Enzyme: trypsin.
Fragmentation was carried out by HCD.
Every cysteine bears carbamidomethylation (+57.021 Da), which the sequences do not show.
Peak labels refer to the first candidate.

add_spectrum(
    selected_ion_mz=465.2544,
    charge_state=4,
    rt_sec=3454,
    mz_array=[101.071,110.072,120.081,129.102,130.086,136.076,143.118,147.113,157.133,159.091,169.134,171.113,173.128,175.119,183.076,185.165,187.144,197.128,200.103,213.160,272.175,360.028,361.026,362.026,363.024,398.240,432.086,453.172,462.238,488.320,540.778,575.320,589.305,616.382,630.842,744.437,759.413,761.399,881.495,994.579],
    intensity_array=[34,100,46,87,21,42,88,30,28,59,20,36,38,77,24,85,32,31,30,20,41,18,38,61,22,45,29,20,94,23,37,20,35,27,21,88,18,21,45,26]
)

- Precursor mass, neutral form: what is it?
  That works out to 1856.988 Da: (m/z − 1.00728) × 4.

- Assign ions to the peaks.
  101.071 is imm(Q) | 110.072 is imm(H) | 175.119 is y1 | 185.165 is a2 | 213.160 is b2 | 453.172 is int. ADHE | 488.320 is y4 | 616.382 is y5 | 630.842 is y11 2+ | 744.437 is y7 | 881.495 is y8 | 994.579 is y9

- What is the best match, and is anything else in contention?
  VLAQADHELHGAQLSLR
Confidence in the match: 0.99

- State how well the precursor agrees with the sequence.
  Theoretical m/z = 465.2537, thus error = +1.5 ppm.

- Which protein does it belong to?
  Protein mono-ADP-ribosyltransferase PARP10 (PARP10, Q53GL7), residues 65 to 81.